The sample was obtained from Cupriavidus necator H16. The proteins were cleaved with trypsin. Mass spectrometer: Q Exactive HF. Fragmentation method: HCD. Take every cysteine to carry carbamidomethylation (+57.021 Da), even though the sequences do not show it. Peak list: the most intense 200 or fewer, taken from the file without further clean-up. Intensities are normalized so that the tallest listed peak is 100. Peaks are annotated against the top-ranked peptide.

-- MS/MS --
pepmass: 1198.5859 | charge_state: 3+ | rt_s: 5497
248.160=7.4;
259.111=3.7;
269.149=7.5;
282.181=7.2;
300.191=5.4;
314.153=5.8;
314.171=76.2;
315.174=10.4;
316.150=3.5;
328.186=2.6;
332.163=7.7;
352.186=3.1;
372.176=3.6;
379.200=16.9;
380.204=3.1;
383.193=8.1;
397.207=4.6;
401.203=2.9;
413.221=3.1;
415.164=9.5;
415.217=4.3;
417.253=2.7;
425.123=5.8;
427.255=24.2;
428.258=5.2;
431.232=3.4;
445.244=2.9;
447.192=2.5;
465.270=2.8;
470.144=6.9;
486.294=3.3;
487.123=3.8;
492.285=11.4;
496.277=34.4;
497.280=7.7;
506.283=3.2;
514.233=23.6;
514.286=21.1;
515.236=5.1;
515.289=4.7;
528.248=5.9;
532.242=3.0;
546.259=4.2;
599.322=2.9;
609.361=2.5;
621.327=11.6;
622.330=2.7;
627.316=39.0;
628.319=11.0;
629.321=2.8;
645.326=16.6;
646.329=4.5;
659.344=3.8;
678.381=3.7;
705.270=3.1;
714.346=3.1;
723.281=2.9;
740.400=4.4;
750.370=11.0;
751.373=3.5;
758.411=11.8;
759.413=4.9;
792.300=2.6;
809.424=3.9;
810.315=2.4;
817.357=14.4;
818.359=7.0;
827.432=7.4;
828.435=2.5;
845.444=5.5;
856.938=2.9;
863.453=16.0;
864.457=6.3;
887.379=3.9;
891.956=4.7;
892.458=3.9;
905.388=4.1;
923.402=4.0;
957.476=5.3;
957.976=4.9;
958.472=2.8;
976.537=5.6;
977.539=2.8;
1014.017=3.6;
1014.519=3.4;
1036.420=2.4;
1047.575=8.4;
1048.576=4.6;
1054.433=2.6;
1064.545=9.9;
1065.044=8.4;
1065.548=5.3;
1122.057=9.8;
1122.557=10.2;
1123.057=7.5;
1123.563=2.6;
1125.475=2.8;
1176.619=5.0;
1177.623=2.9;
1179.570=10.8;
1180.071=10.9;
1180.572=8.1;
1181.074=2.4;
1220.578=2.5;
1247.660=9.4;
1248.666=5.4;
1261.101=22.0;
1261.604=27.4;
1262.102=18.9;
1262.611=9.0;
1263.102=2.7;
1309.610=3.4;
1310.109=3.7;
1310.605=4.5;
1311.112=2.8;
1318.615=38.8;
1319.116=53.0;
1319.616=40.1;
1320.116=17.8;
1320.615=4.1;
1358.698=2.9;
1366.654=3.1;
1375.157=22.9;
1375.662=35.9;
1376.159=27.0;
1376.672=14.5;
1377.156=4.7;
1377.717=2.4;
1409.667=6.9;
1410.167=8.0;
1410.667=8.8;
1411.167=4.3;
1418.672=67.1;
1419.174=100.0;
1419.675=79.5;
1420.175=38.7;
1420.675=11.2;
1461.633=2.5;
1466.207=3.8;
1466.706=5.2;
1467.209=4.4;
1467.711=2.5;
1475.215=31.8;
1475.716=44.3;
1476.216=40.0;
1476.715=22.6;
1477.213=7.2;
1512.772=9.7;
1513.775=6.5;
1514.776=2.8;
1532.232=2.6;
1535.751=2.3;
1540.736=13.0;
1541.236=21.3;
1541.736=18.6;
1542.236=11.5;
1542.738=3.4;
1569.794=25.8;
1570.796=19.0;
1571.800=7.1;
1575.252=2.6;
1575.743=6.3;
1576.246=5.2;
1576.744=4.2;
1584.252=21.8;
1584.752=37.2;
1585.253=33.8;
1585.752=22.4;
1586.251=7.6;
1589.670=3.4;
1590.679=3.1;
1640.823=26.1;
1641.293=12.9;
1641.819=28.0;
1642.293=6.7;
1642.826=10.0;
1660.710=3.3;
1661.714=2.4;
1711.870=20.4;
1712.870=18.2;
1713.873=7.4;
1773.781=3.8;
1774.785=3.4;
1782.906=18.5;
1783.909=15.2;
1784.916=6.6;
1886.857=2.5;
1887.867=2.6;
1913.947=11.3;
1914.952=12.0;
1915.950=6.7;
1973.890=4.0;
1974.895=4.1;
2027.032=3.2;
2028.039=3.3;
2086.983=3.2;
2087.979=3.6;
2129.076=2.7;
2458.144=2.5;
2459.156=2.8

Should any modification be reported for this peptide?
No.

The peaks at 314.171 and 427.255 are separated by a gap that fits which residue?
The difference is 113.084, which corresponds to leucine or isoleucine (L/I), residue mass 113.084.

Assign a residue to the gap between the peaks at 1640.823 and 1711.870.
The distance between the peaks is 71.047, which fits the residue mass of alanine (A), 71.037.

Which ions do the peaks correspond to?
248.16 [y2]; 282.18 [internal-VLS-H2O]; 300.19 [internal-VLS]; 314.15 [internal-LSM-H2O]; 314.17 [b3]; 315.17 [b3 13C]; 316.15 [internal-SLD]; 332.16 [internal-LSM]; 372.18 [internal-LEE]; 379.20 [y3]; 380.20 [y3 13C]; 427.26 [b4]; 428.26 [b4 13C]; 431.23 [internal-VLSM]; 445.24 [internal-LSMI]; 486.29 [a5]; 492.29 [y4]; 496.28 [b5-H2O]; 497.28 [b5-H2O 13C]; 514.29 [b5]; 515.29 [b5 13C]; 621.33 [y5]; 622.33 [y5 13C]; 627.32 [b6-H2O]; 628.32 [b6-H2O 13C]; 629.32 [b6-H2O 13C2]; 645.33 [b6]; 646.33 [b6 13C]; 740.40 [b7-H2O]; 750.37 [y6]; 751.37 [y6 13C]; 758.41 [b7]; 759.41 [b7 13C]; 827.43 [b8-H2O]; 828.44 [b8-H2O 13C]; 845.44 [b8]; 863.45 [y7]; 864.46 [y7 13C]; 891.96 [y17++]; 892.46 [y17++ 13C]; 957.48 [y18++]; 957.98 [y18++ 13C]; 958.47 [y18++ 13C2]; 976.54 [y8]; 977.54 [y8 13C]; 1014.02 [y19++]; 1014.52 [y19++ 13C]; 1047.58 [y9]; 1048.58 [y9 13C]; 1064.55 [y20++]; 1065.04 [y20++ 13C]; 1065.55 [y20++ 13C2]; 1122.06 [y21++]; 1122.56 [y21++ 13C]; 1123.06 [y21++ 13C2]; 1123.56 [y21++ 13C3]; 1176.62 [y10]; 1177.62 [y10 13C]; 1179.57 [y22++]; 1180.07 [y22++ 13C]; 1180.57 [y22++ 13C2]; 1181.07 [y22++ 13C3]; 1247.66 [y11]; 1248.67 [y11 13C]; 1261.10 [y23++]; 1261.60 [y23++ 13C]; 1262.10 [y23++ 13C2]; 1262.61 [y23++ 13C3]; 1309.61 [b25++]; 1310.11 [b25++ 13C]; 1310.61 [b25++ 13C2]; 1311.11 [b25++ 13C3]; 1318.62 [y24++]; 1319.12 [y24++ 13C]; 1319.62 [y24++ 13C2]; 1320.12 [y24++ 13C3]; 1358.70 [y12-NH3]; 1366.65 [y25-NH3++]; 1375.16 [y25++]; 1375.66 [y25++ 13C]; 1376.16 [y25++ 13C2]; 1376.67 [y25++ 13C3]; 1409.67 [y26-H2O++]; 1410.17 [y26-H2O++ 13C]; 1410.67 [y26-H2O++ 13C2]; 1411.17 [y26-H2O++ 13C3]; 1418.67 [y26++]; 1419.17 [y26++ 13C]; 1419.68 [y26++ 13C2]; 1420.18 [y26++ 13C3]; 1466.21 [y27-H2O++]; 1466.71 [y27-H2O++ 13C]; 1467.21 [y27-H2O++ 13C2]; 1467.71 [y27-H2O++ 13C3]; 1475.22 [y27++]; 1475.72 [y27++ 13C]; 1476.22 [y27++ 13C2]; 1476.72 [y27++ 13C3]; 1512.77 [y13]; 1513.78 [y13 13C]; 1514.78 [y13 13C2]; 1532.23 [y28-NH3++]; 1540.74 [y28++]; 1541.24 [y28++ 13C]; 1541.74 [y28++ 13C2]; 1542.24 [y28++ 13C3]; 1569.79 [y14]; 1570.80 [y14 13C]; 1571.80 [y14 13C2]; 1575.25 [y29-H2O++]; 1575.74 [y29-NH3++]; 1576.25 [y29-NH3++ 13C]; 1576.74 [y29-NH3++ 13C2]; 1584.25 [y29++]; 1584.75 [y29++ 13C]; 1585.25 [y29++ 13C2]; 1585.75 [y29++ 13C3]; 1640.82 [y15]; 1641.82 [y15 13C]; 1642.83 [y15 13C2]; 1711.87 [y16]; 1712.87 [y16 13C]; 1713.87 [y16 13C2]; 1782.91 [y17]; 1783.91 [y17 13C]; 1784.92 [y17 13C2]; 1913.95 [y18]; 1914.95 [y18 13C]; 1915.95 [y18 13C2]; 2027.03 [y19]; 2028.04 [y19 13C]

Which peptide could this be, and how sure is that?
DVVLSMISLDYDDTLMAAAGHQAEAILEEIMTK
Chance of being right: 0.99

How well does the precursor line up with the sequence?
The calculated value is m/z 1198.5856, and the resulting error is +0.2 ppm.

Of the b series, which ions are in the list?
b3, b4, b5, b6, b7, b8 and b25.

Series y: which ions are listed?
y2, y3, y4, y5, y6, y7, y8, y9, y10, y11, y13, y14, y15, y16, y17, y18, y19, y20, y21, y22, y23, y24, y25, y26, y27, y28 and y29.